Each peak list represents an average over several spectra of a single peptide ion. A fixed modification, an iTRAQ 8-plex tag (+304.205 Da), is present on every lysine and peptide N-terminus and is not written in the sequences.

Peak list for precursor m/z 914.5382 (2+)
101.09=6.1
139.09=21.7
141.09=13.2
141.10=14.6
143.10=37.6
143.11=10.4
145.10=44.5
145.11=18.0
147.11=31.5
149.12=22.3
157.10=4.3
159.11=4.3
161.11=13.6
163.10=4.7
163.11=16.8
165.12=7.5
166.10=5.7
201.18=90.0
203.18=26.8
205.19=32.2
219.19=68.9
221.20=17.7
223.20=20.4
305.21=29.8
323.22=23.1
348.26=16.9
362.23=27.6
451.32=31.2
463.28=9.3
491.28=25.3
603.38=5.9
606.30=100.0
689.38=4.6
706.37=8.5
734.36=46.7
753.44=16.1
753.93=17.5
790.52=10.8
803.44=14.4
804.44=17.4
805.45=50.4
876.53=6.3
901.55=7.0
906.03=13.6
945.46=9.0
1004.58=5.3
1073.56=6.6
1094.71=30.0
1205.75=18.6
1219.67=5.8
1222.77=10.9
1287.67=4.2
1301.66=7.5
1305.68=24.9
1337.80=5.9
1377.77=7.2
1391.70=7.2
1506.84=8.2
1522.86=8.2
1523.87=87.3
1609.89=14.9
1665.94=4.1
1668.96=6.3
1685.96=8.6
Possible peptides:
1) GEDQPNKK (prob. 99%)
Calculated monoisotopic mass: 1827.0618 Da; Cleavages seen: 6 of 7; Species: Escherichia coli; Stretches of unproven order: P5-N6
Ion assignments: 451.32 is y1 +K, 1094.71 is y4 +PNK, 1222.77 is y5 +Q, 1337.80 is y6 +D, 362.23 is b1 +G, 491.28 is b2 +E, 606.30 is b3 +D, 734.36 is b4 +Q, 945.46 is b6 +PN, 1377.77 is b7 +K, 689.38 is b7²⁺, 1205.75 is y5-NH3, 603.38 is y5-NH3²⁺, 463.28 is a2, 706.37 is a4, 906.03 is prec-NH3²⁺, 305.21 is whole tag

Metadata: The origin of the sample is Escherichia coli. Fragmentation = HCD.